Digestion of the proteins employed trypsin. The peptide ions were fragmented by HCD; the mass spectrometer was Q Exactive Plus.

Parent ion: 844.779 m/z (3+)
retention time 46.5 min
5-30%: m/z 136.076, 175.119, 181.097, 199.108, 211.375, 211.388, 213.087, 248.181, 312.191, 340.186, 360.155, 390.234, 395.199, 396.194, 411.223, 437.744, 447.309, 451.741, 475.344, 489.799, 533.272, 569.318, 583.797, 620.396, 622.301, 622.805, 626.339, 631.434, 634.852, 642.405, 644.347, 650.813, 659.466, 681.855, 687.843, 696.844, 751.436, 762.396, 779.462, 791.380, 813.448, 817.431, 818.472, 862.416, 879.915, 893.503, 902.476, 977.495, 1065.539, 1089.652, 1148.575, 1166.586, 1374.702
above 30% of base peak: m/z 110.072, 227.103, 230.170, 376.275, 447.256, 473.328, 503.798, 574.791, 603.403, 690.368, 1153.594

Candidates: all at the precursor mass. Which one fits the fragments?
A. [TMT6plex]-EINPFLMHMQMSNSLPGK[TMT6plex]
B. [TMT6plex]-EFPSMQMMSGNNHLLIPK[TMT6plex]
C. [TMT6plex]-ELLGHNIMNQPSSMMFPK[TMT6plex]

Option C.

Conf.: confident, 99%
Peak identities: {"376.28": "y(1)", "473.33": "y(2)", "447.26": "b(6)^2+", "503.80": "b(7)^2+", "230.17": "intact tag", "690.37": "b(10)^2+", "110.07": "imm H", "1153.59": "y(8)", "626.34": "b(9)^2+", "620.40": "y(3)", "390.23": "b(5)^2+", "751.44": "y(4)", "681.86": "b(10)-NH3^2+", "569.32": "b(8)^2+", "779.46": "b(5)", "642.41": "b(4)", "893.50": "b(6)"}